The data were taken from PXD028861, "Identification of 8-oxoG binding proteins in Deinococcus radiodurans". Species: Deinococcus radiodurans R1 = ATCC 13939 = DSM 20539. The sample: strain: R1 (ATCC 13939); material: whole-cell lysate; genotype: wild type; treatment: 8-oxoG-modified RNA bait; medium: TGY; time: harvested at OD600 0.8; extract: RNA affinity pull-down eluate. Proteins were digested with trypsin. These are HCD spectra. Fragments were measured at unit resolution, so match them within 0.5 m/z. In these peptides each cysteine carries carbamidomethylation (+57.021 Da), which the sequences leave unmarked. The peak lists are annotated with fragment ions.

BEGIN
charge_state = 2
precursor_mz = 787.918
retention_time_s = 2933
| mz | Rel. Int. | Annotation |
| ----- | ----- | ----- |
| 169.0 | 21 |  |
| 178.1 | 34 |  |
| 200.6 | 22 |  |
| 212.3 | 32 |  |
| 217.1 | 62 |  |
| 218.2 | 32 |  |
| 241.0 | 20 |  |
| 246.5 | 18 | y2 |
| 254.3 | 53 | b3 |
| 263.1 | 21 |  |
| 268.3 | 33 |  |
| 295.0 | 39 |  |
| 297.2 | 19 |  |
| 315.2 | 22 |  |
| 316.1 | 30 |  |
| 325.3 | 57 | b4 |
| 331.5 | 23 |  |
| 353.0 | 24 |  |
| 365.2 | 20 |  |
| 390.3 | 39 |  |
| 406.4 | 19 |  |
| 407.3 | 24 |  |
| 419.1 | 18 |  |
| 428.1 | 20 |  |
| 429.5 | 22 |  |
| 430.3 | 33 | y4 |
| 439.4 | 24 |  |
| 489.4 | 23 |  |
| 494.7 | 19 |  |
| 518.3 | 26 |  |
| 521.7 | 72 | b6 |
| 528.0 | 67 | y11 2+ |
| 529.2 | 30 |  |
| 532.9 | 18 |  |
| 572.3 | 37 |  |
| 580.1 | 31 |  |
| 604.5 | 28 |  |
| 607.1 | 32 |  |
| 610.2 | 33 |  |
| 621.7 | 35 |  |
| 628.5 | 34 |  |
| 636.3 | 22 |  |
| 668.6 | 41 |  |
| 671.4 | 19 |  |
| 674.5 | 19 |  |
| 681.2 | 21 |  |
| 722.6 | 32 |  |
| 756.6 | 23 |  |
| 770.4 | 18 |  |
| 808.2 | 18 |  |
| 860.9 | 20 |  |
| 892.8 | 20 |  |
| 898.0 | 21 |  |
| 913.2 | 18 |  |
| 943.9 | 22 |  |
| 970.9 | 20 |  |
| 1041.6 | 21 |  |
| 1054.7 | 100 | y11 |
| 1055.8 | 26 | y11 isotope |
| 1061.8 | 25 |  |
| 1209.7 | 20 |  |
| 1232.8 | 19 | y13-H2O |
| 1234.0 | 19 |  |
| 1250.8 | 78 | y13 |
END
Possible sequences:
1) GPVAPVPGQGEGVPSAR	0.90
PTMs: none; Elemental formula: C68H111N21O22; Monoisotopic mass: 1573.8213 Da; Intensity explained: 27%; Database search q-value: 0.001; Protein match: Uncharacterized protein (DR_1607, Q9RTZ1); Protein's organism: Deinococcus radiodurans; Measured neutral mass: 1573.821 Da; Residues whose order the peaks leave open: G1-V3, P5-V6, P7-V13, P14-S15, A16-R17